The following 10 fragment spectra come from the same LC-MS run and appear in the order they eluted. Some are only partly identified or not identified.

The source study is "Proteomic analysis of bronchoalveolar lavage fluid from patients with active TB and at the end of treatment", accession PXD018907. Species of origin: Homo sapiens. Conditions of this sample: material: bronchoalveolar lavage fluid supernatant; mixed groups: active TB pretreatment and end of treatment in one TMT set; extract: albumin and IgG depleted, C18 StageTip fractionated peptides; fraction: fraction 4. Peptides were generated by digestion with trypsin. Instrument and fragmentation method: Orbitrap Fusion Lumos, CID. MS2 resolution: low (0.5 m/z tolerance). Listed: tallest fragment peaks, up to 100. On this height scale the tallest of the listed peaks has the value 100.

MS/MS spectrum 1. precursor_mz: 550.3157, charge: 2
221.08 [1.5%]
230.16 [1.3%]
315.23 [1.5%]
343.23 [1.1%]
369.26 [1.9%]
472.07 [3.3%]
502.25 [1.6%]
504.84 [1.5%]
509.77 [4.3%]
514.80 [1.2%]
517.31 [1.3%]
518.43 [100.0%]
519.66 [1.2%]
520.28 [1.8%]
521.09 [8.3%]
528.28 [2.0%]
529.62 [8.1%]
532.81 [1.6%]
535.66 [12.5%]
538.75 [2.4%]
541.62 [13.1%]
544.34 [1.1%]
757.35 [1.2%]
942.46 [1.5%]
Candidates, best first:
1. [TMT6plex]-IM[Oxidation]HAINR (0.60)
Assignments:
- 541.62: prec-H2O 2+
- 472.07: b2-H2O

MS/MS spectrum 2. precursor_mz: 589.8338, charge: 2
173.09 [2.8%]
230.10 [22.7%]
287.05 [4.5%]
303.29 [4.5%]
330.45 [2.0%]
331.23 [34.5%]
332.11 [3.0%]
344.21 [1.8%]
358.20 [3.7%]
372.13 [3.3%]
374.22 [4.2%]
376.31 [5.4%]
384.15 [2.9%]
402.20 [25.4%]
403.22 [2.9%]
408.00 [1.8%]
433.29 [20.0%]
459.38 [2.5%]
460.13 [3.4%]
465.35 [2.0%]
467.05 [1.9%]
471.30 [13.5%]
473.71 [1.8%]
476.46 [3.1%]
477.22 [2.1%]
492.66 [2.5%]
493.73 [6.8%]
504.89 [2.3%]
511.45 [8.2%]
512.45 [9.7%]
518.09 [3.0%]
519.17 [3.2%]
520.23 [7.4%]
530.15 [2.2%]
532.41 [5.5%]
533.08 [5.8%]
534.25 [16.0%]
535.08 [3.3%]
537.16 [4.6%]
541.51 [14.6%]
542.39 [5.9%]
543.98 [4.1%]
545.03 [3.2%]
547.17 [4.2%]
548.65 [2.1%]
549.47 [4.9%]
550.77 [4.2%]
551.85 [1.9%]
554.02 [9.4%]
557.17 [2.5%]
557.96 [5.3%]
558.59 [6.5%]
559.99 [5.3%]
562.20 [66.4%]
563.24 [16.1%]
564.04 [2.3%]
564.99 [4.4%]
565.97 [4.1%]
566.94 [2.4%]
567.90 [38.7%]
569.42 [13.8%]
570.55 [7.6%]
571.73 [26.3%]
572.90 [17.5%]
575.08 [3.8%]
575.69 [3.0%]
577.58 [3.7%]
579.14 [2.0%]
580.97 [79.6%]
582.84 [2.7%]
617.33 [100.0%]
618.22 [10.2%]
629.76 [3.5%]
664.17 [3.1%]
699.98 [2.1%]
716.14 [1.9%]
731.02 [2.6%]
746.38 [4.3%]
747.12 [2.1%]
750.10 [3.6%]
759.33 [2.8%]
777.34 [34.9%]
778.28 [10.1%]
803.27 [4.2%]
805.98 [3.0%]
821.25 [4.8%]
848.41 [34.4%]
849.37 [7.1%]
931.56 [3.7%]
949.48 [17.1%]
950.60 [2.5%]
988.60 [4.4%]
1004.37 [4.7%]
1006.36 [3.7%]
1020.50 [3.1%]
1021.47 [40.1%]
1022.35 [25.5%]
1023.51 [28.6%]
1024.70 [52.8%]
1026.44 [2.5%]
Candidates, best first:
1. [TMT6plex]-TAC[Carbamidomethyl]PSGK[TMT6plex] (0.98)
Modified residues: a TMT 6/10/11-plex tag on the N-terminus, carbamidomethylation on C3 and a TMT 6/10/11-plex tag on K7 | Monoisotopic mass: 1177.6531 Da | Intensity explained: 47%
Assignments:
- 617.33: y4
- 580.97: prec-H2O 2+
- 562.20: b3
- 777.34: y5
- 331.23: b1
- 848.41: y6
- 402.20: b2
- 433.29: y2
- 563.24: b3 13C
- 534.25: a3
- 618.22: y4 13C
- 778.28: y5 13C
- 520.23: y3
- 849.37: y6 13C
- 376.31: y1
- 746.38: b5
- 803.27: b6
- 374.22: a2
- 358.20: y1-H2O
- 403.22: b2 13C
- 384.15: b2-H2O
- 759.33: y5-H2O

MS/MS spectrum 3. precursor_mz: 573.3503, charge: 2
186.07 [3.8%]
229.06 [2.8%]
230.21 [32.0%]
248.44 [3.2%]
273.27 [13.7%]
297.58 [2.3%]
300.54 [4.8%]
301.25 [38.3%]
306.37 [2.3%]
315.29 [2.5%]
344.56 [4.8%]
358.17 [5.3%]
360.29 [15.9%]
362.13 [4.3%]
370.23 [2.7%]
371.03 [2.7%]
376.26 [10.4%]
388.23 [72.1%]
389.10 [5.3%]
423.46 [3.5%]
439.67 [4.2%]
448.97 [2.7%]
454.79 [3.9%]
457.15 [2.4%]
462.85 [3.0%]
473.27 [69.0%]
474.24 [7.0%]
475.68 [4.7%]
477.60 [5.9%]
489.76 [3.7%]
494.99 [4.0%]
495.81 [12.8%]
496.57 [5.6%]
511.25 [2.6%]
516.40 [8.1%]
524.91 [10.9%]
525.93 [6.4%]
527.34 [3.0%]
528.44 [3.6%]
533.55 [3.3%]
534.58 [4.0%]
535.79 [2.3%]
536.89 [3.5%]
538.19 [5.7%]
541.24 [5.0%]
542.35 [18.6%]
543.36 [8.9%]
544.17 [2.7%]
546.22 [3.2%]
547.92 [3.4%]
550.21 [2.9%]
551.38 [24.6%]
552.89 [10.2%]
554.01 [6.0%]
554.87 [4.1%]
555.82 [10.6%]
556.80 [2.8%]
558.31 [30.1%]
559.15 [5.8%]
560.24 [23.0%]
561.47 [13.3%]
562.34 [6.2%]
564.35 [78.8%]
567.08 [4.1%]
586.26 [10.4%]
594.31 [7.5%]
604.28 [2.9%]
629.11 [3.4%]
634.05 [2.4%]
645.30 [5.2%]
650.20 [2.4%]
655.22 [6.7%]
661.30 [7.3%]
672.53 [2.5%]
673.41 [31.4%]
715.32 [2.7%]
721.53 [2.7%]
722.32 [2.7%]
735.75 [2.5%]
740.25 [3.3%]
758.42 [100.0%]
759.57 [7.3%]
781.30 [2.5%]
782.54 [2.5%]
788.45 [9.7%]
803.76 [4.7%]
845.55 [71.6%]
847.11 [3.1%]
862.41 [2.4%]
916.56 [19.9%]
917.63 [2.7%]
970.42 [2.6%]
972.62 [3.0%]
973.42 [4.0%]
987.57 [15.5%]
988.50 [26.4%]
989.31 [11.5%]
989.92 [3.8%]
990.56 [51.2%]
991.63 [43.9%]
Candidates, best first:
1. [TMT6plex]-ASPTSPK[TMT6plex] (0.98)
Modified residues: a TMT 6/10/11-plex tag on the N-terminus and a TMT 6/10/11-plex tag on K7 | Monoisotopic mass: 1144.6858 Da | Intensity explained: 50%
Assignments:
- 758.42: y5
- 564.35: prec-H2O 2+
- 388.23: b2
- 845.55: y6
- 473.27: y2
- 301.25: b1
- 673.41: b5
- 560.24: y3
- 542.35: y3-H2O
- 360.29: a2
- 273.27: a1
- 376.26: y1
- 586.26: b4
- 661.30: y4
- 759.57: y5 13C
- 474.24: y2 13C
- 389.10: b2 13C
- 370.23: b2-H2O

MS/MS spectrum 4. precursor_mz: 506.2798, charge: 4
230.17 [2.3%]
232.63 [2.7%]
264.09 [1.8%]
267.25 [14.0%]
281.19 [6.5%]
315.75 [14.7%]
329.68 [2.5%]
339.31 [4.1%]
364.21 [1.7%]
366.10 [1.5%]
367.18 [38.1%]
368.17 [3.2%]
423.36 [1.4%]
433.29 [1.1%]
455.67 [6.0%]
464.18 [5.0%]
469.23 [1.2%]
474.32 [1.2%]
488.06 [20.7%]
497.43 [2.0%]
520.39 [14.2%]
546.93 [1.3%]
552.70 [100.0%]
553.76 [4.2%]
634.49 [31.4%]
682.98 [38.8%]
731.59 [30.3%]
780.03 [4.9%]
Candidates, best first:
1. [TMT6plex]-HPPPPPFQNQQRPPR (0.90)
Modified residues: a TMT 6/10/11-plex tag on the N-terminus | Monoisotopic mass: 2021.0911 Da | Intensity explained: 86%
Assignments:
- 552.70: y14 3+
- 682.98: y11 2+
- 367.18: b1
- 634.49: y10 2+
- 731.59: y12 2+
- 488.06: y12 3+
- 520.39: y13 3+
- 281.19: b3 2+
- 455.67: y11 3+
- 464.18: b2
- 780.03: y13 2+
- 339.31: a1
- 368.17: b1 13C
- 232.63: b2 2+
- 329.68: b4 2+

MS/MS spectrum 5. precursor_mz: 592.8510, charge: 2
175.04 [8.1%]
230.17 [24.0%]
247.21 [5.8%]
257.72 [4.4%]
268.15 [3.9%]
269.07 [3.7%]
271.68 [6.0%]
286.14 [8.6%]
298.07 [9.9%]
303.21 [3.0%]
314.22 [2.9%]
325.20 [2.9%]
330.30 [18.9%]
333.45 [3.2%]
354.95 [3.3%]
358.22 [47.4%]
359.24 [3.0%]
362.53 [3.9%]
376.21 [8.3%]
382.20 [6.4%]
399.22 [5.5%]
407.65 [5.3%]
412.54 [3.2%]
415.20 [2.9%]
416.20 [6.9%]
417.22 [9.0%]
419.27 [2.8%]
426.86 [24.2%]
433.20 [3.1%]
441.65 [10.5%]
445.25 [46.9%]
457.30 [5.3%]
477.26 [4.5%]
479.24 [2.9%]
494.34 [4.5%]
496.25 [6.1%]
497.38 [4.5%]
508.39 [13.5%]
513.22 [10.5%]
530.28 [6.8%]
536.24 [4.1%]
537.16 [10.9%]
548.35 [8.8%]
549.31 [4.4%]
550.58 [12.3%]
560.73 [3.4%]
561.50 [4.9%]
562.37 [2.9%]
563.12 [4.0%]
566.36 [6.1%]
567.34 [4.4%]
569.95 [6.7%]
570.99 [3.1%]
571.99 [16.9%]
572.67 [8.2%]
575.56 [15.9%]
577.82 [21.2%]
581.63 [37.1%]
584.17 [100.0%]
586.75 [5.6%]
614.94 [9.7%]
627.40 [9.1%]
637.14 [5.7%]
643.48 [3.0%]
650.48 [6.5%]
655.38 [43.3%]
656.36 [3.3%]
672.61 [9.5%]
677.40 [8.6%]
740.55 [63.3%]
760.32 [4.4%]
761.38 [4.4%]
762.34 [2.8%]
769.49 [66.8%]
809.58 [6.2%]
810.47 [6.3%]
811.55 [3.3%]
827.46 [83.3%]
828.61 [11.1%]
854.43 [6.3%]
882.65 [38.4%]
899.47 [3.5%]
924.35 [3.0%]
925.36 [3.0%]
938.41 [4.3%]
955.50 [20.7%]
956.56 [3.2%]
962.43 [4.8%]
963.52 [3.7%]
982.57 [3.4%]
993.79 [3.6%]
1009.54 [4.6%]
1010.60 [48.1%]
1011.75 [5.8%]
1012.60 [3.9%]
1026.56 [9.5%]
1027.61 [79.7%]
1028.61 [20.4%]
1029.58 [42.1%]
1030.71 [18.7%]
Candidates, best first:
1. [TMT6plex]-QSPINLQR (0.99)
Modified residues: a TMT 6/10/11-plex tag on the N-terminus | Monoisotopic mass: 1183.6876 Da | Intensity explained: 50%
Assignments:
- 584.17: prec-H2O 2+
- 827.46: y7
- 769.49: b5
- 740.55: y6
- 1010.60: b7
- 358.22: b1
- 445.25: b2
- 655.38: b4
- 882.65: b6
- 330.30: a1
- 828.61: y7 13C
- 513.22: y4-NH3
- 627.40: a4
- 417.22: a2
- 286.14: y2-NH3
- 175.04: y1
- 416.20: y3
- 530.28: y4
- 810.47: y7-NH3
- 1011.75: b7 13C
- 399.22: y3-NH3
- 982.57: a7
- 656.36: b4 13C
- 811.55: y7-NH3 13C
- 359.24: b1 13C
- 303.21: y2
- 643.48: y5

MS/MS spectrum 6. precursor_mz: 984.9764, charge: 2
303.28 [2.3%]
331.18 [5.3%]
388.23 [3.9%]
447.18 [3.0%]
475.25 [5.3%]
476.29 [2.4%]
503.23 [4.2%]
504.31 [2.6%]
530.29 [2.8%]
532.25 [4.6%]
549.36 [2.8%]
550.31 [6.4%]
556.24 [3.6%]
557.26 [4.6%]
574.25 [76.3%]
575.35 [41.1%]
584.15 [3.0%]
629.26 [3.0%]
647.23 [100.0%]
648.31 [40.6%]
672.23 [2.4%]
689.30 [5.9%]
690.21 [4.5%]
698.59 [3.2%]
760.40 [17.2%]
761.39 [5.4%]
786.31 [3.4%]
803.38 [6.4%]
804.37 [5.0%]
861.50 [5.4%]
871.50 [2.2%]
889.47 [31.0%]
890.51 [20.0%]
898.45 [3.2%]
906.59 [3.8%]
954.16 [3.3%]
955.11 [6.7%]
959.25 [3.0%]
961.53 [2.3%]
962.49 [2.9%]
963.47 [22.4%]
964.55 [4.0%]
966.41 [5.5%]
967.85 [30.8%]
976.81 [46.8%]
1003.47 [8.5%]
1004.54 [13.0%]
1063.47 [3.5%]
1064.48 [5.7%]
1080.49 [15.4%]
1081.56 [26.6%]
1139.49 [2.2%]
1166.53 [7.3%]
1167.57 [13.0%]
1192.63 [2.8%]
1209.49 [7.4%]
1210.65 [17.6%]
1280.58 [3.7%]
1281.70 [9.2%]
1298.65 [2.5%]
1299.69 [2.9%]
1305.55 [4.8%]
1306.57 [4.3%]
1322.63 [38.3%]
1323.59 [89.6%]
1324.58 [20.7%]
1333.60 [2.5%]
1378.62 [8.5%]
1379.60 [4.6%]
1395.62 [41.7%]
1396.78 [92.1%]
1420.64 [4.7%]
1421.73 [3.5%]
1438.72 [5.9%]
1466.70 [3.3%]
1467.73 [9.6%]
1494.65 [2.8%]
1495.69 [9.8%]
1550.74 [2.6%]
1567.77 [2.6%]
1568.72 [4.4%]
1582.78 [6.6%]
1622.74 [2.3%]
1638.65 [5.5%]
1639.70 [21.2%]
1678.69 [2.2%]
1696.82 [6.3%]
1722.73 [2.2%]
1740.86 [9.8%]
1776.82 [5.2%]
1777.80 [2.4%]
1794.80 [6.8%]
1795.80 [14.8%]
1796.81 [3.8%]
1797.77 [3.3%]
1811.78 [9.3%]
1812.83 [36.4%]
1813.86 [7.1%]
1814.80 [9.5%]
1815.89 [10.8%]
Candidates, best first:
1. [TMT6plex]-TGSGDIENYNDATQVR (0.99)
Modified residues: a TMT 6/10/11-plex tag on the N-terminus | Monoisotopic mass: 1967.9388 Da | Intensity explained: 49%
Assignments:
- 647.23: b5
- 574.25: y5
- 976.81: prec-NH3 2+
- 1395.62: b11
- 648.31: b5 13C
- 1322.63: y11
- 889.47: b7
- 890.51: b7 13C
- 760.40: b6
- 1080.49: y9
- 1378.62: b11-NH3
- 1003.47: b8
- 1209.49: y10
- 1166.53: b9
- 1794.80: b15
- 803.38: y7
- 689.30: y6
- 1638.65: y15
- 966.41: y8
- 861.50: a7
- 761.39: b6 13C
- 331.18: b1
- 475.25: b3
- 1776.82: b15-H2O
- 1305.55: y11-NH3
- 1420.64: y12-NH3
- 532.25: b4
- 557.26: y5-NH3
- 1379.60: b11-NH3 13C
- 1306.57: y11-NH3 13C
- 503.23: y4
- 388.23: b2
- 1280.58: b10
- 556.24: y5-H2O
- 1063.47: y9-NH3
- 1421.73: y12-NH3 13C
- 786.31: y7-NH3
- 1466.70: b12
- 447.18: a3
- 629.26: b5-H2O
- 1494.65: y13
- 1550.74: b13-NH3
- 1567.77: b13
- 672.23: y6-NH3
- 303.28: a1
- 871.50: b7-H2O
- 1678.69: b14-NH3

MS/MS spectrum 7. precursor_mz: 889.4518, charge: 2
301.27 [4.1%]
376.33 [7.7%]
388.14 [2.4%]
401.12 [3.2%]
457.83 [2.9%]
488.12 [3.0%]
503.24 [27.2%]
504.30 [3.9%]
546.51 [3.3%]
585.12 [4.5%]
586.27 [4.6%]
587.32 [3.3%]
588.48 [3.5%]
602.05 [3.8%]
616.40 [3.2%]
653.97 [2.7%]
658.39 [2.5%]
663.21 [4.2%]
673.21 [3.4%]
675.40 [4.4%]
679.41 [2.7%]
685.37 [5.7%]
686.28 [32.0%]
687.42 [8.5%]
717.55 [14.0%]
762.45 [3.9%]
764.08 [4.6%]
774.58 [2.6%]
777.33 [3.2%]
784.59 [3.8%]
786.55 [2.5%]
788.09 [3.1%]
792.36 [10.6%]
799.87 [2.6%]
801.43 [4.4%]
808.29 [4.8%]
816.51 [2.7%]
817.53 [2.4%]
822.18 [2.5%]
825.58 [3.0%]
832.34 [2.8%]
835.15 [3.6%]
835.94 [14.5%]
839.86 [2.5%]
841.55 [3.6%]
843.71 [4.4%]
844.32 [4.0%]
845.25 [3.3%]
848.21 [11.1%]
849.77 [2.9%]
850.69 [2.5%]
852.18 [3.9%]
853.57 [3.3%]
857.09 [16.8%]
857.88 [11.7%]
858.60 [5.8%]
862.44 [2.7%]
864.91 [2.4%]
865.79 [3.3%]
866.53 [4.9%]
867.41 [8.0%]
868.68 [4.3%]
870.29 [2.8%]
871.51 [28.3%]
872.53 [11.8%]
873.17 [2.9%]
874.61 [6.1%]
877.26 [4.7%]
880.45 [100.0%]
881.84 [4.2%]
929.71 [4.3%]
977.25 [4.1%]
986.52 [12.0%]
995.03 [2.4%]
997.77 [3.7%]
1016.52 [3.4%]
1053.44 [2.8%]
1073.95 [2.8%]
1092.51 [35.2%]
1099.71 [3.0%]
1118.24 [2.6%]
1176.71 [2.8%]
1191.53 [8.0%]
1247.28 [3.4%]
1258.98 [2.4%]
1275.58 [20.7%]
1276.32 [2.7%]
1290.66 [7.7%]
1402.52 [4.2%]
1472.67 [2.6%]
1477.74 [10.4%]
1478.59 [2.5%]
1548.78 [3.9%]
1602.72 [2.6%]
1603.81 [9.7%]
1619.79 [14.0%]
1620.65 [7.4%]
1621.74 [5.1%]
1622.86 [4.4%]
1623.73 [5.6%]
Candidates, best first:
1. [TMT6plex]-ASDC[Carbamidomethyl]EGQDVVSLLR (0.99)
Modified residues: a TMT 6/10/11-plex tag on the N-terminus and carbamidomethylation on C4 | Monoisotopic mass: 1776.8879 Da | Intensity explained: 43%
Assignments:
- 880.45: prec-H2O 2+
- 1092.51: b8
- 686.28: y6
- 503.24: b3
- 1275.58: y11
- 986.52: y9
- 792.36: b5
- 1477.74: y13
- 1603.81: b13
- 687.42: y6 13C
- 1191.53: b9
- 1290.66: b10
- 801.43: y7
- 301.27: b1
- 504.30: b3 13C
- 1472.67: b12-H2O
- 1478.59: y13 13C

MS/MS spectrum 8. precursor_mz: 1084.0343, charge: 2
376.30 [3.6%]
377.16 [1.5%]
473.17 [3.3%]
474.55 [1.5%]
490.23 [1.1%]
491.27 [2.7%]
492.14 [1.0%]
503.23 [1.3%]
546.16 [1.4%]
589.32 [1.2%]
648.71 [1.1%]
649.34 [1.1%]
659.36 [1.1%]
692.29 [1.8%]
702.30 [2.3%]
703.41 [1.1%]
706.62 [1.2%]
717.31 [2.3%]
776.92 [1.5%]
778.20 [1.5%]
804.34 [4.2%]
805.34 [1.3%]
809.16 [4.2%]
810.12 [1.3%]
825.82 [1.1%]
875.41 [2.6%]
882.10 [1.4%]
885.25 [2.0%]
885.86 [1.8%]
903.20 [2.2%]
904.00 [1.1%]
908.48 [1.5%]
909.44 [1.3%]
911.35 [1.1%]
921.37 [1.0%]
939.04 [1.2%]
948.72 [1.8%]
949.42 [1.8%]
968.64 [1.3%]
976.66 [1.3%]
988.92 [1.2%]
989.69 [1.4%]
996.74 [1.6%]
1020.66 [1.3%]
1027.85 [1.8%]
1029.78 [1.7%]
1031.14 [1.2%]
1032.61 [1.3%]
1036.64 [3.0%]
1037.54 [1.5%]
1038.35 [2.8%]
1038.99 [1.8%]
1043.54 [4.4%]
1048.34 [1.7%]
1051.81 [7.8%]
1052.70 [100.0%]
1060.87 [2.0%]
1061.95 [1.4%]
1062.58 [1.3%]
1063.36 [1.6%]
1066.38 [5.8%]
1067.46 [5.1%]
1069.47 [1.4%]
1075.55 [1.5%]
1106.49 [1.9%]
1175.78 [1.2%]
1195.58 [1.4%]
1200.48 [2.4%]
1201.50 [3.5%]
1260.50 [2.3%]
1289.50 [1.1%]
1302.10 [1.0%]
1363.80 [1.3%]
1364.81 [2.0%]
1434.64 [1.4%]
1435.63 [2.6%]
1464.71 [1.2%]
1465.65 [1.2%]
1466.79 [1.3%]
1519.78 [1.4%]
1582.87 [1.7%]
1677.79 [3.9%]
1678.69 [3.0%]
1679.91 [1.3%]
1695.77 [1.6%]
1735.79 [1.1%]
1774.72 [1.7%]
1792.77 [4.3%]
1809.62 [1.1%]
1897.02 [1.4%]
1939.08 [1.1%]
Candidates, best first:
1. [TMT6plex]-EGGM[Oxidation]LAYYEVC[Carbamidomethyl]SWK[TMT6plex] (0.90)
Modified residues: a TMT 6/10/11-plex tag on the N-terminus, oxidation on M4, carbamidomethylation on C11 and a TMT 6/10/11-plex tag on K14 | Monoisotopic mass: 2166.0531 Da | Intensity explained: 8%
Assignments:
- 804.34: b6
- 1677.79: y11-NH3
- 376.30: y1
- 473.17: b3
- 1678.69: y11-NH3 13C
- 1200.48: y7
- 805.34: b6 13C

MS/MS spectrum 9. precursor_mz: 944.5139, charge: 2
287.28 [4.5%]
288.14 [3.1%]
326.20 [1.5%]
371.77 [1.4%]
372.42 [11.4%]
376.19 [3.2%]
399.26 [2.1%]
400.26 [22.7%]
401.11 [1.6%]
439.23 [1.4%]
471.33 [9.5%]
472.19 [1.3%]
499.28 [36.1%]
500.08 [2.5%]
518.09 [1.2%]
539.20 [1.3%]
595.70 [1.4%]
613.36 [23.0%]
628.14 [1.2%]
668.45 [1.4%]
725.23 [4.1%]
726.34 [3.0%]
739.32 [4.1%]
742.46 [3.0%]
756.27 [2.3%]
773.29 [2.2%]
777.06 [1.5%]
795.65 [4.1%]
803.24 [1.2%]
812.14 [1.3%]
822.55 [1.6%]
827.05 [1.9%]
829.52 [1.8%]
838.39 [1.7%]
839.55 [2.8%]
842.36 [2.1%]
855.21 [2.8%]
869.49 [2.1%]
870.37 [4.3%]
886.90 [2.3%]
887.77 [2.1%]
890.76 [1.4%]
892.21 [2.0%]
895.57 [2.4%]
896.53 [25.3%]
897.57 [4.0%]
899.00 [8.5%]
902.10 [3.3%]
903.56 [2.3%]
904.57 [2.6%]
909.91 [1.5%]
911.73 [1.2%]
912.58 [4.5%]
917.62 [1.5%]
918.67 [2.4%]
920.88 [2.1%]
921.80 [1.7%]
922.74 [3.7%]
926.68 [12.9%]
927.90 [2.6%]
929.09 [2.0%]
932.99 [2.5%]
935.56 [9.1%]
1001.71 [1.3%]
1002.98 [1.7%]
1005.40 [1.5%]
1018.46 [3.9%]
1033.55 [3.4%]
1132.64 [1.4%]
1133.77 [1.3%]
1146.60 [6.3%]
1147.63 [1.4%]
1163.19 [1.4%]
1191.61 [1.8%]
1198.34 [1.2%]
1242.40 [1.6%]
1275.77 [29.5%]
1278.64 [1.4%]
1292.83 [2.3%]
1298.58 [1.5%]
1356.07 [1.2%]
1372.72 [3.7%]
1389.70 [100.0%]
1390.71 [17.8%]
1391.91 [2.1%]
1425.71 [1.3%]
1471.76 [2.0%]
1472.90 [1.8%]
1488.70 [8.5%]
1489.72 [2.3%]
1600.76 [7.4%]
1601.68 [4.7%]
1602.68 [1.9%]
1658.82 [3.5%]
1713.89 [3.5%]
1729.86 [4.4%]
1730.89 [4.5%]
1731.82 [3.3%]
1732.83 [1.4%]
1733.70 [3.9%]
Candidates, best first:
1. [TMT6plex]-GLVPC[Carbamidomethyl]NYLEPVELR (0.99)
Modified residues: a TMT 6/10/11-plex tag on the N-terminus and carbamidomethylation on C5 | Monoisotopic mass: 1887.0127 Da | Intensity explained: 63%
Assignments:
- 1389.70: y11
- 499.28: b3
- 1275.77: b9
- 613.36: y5
- 400.26: b2
- 1390.71: y11 13C
- 372.42: a2
- 471.33: a3
- 935.56: prec-H2O 2+
- 1488.70: y12
- 1600.76: b12
- 1146.60: b8
- 1601.68: b12 13C
- 287.28: b1
- 870.37: b6
- 1018.46: y8
- 1372.72: b10
- 1713.89: b13
- 1033.55: b7
- 288.14: y2
- 742.46: y6
- 1489.72: y12 13C
- 756.27: b5
- 399.26: y3-H2O
- 1471.76: b11
- 1472.90: b11 13C
- 401.11: b2 13C
- 1147.63: b8 13C

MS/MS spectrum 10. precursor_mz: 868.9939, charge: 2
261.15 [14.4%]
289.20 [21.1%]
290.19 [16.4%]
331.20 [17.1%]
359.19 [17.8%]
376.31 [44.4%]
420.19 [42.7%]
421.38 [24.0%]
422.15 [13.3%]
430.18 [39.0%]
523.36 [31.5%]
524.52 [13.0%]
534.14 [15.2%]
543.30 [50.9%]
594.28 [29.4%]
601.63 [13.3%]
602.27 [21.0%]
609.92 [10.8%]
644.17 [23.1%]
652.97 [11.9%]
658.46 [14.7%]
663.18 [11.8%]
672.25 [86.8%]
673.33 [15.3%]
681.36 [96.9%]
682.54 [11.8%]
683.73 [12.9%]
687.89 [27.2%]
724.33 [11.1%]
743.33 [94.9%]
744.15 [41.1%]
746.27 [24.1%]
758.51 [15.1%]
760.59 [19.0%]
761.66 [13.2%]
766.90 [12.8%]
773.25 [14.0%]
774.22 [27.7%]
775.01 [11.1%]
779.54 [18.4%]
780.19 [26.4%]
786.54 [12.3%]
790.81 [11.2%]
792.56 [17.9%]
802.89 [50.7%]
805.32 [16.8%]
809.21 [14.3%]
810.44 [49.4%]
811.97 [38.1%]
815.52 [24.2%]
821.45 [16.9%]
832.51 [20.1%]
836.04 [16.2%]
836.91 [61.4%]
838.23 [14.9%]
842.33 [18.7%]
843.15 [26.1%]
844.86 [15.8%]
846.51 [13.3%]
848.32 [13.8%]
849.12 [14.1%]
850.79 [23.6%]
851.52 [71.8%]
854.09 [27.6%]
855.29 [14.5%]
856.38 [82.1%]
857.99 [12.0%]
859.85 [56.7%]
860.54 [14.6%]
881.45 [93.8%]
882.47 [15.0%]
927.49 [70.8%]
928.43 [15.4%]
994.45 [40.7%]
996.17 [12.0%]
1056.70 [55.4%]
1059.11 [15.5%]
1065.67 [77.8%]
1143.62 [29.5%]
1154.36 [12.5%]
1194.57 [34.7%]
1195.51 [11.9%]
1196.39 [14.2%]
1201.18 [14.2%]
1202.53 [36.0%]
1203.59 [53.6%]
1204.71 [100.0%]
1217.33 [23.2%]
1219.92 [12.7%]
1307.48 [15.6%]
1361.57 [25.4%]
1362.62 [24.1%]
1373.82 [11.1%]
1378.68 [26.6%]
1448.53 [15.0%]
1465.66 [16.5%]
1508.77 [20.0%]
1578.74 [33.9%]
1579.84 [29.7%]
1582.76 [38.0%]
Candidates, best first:
1. [TMT6plex]-EAIEAIAESAFK[TMT6plex] (0.99)
Modified residues: a TMT 6/10/11-plex tag on the N-terminus and a TMT 6/10/11-plex tag on K12 | Monoisotopic mass: 1735.9762 Da | Intensity explained: 44%
Assignments:
- 681.36: y4
- 743.33: b5
- 881.45: y6
- 672.25: b4
- 856.38: b6
- 1065.67: y8
- 927.49: b7
- 859.85: prec-H2O 2+
- 543.30: b3
- 810.44: y5
- 376.31: y1
- 744.15: b5 13C
- 994.45: y7
- 430.18: b2
- 1194.57: y9
- 523.36: y2
- 1143.62: b9
- 594.28: y3
- 1378.68: y11
- 1361.57: b11
- 1362.62: b11 13C
- 359.19: b1
- 331.20: a1
- 928.43: b7 13C
- 673.33: b4 13C
- 882.47: y6 13C
- 524.52: y2 13C
- 1195.51: y9 13C
- 682.54: y4 13C